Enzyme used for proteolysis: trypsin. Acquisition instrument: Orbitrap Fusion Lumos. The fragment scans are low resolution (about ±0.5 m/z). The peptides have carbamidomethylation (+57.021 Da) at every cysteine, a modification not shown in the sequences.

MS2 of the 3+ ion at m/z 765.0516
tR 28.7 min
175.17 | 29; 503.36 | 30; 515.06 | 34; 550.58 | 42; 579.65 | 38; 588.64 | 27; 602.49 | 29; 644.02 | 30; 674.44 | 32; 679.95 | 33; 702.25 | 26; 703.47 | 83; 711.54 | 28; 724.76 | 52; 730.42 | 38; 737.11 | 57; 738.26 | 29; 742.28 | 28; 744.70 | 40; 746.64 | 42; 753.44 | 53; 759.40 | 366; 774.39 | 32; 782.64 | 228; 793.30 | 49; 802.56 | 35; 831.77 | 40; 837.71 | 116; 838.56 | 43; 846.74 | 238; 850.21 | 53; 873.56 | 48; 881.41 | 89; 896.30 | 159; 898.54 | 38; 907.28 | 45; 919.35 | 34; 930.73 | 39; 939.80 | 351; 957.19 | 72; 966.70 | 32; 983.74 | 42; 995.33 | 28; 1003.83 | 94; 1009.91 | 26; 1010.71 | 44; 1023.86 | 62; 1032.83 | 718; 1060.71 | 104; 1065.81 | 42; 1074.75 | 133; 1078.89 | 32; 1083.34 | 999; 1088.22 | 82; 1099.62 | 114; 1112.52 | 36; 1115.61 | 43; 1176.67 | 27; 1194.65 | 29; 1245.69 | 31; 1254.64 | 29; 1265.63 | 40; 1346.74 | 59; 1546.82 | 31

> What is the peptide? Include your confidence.
KTGESVQGGYEEINEEIVRR (prob. 99%)

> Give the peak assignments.
y1 (175.17); y10 2+ (644.02); y13 2+ (782.64); y14 2+ (846.74); y15 2+ (896.30); y16 2+ (939.80); y17 2+ (1003.83); y18 2+ (1032.83); y19 2+ (1083.34); b5 (503.36); b6 (602.49); b7 (730.42); b12 (1265.63); y7-NH3 (898.54); y14-H2O 2+ (837.71); parent-H2O 3+ (759.40)

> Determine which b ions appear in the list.
b5, b6, b7 and b12.

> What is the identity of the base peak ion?
m/z 1083.34 corresponds to y19 2+, i.e. the last 19 residues (TGESVQGGYEEINEEIVRR), charge 2+.

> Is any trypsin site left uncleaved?
2: after K1 and R19.

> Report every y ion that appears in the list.
y1, y10, y13, y14, y15, y16, y17, y18 and y19.